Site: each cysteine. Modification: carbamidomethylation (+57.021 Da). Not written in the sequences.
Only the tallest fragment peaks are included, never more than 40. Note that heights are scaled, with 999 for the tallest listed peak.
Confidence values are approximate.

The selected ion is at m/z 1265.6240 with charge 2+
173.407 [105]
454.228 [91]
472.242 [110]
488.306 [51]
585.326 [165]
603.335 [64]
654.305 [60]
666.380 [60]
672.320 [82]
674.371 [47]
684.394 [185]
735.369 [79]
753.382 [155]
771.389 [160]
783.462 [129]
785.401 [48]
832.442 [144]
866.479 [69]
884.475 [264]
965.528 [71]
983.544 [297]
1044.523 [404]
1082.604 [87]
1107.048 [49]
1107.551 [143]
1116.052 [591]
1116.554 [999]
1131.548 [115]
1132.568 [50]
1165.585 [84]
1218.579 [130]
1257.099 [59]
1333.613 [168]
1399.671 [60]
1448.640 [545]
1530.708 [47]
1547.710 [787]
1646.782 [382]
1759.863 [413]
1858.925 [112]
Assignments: y4+ at 488.306 | y5+ +D at 603.335 | y6+ +A at 674.371 | y8+ +GT at 832.442 | y10+ +PD at 1044.523 | y11+ +S at 1131.548 | y12+ +S at 1218.579 | y13+ +D at 1333.613 | y14+ +D at 1448.640 | y15+ +V at 1547.710 | y16+ +V at 1646.782 | y17+ +L at 1759.863 | y18+ +V at 1858.925 | y22++ at 1116.052 | y23++ +V at 1165.585 | b7+ at 672.320 | b8+ +V at 771.389 | b9+ +L at 884.475 | b10+ +V at 983.544 | b11+ +V at 1082.604 | y5-H2O+ at 585.326 | y22-H2O++ at 1107.048 | b7-H2O+ at 654.305 | b8-H2O+ at 753.382 | b10-H2O+ at 965.528 | precursor-NH3++ at 1257.099 | int PSSTV at 472.242 | y22++ iso1 at 1116.554
Suggested sequence: EAVPSSTVLVVDDSSPDGTADLVEK
Chance of being right: 99%
Formula: C107H176N26O44; Calculated monoisotopic mass: 2529.2334 Da; Precursor mass error: +0.0 ppm; Bonds covered: 15 of 24; Measured neutral mass: 2529.233 Da

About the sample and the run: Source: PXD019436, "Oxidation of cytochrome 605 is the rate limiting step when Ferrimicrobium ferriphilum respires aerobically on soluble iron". Sample: Ferrimicrobium acidiphilum DSM 19497. Experimental condition: strain: DSM 19497; material: cells. The digestion used trypsin. MS instrument: Orbitrap Fusion | fragmentation: HCD.